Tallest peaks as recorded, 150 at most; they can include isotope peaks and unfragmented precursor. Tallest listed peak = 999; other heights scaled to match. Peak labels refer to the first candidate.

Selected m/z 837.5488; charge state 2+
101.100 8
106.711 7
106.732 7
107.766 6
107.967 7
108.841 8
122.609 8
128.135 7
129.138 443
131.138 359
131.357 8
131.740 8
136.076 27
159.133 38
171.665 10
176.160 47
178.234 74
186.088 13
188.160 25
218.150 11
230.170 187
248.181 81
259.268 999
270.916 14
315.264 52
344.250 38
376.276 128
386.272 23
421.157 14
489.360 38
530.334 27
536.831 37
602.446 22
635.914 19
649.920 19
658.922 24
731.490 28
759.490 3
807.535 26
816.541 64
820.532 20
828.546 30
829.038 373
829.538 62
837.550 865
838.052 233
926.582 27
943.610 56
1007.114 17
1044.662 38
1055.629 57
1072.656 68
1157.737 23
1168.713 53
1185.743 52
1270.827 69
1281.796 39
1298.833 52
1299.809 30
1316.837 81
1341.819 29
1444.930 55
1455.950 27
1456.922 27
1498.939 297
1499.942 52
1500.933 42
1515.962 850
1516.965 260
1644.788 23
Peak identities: 376.276 is y1, 489.360 is y2, 602.446 is y3, 731.490 is y4, 386.272 is b1, 943.610 is b4, 1072.656 is b5, 536.831 is b5(2+), 1185.743 is b6, 1298.833 is b7, 649.920 is b7(2+), 1270.827 is y7-H2O, 635.914 is y7-H2O(2+), 926.582 is b4-NH3, 1055.629 is b5-NH3, 1168.713 is b6-NH3, 1281.796 is b7-NH3, 1044.662 is a5, 828.546 is prec-H2O(2+), 829.038 is prec-NH3(2+), 837.550 is prec(2+), 230.170 is intact tag, 128.135 is tag reporter, 129.138 is tag reporter, 131.138 is tag reporter, 829.538 is prec-NH3(2+) isotope, 838.052 is prec(2+) isotope
Suggested sequence: (+229.16)-RK(+229.16)AEELIK(+229.16)
Reliability: confident, 98%
Mods: a TMT 6/10/11-plex tag on the N-terminus, a TMT 6/10/11-plex tag on K2 and a TMT 6/10/11-plex tag on K8
Molecular formula: C67[13C]12H139N16[15N]3O19
Error: +1.3 ppm
Explained intensity: 49%
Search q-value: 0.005
From protein: Ribosomal large subunit pseudouridine synthase B (rluB, P35159)
Residues: 17-24
Residues the ladder does not order: K2-E4

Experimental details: The analysed material came from Bacillus subtilis PY79. The study asks how metabolic differentiation during sporulation, which depends on the mdfA (yjbA) gene, affects the proteome of mature Bacillus subtilis spores. Wild-type and mdfA deletion spores were labelled with two TMT10plex tags (129C and 130N), combined, and split into eight high-pH reversed-phase fractions. Experimental condition: strain: PY79; material: mature spores; extract: high pH reversed-phase peptide fraction; fraction: 5. The sample was digested using trypsin. Tandem mass spectra were obtained on Orbitrap Fusion.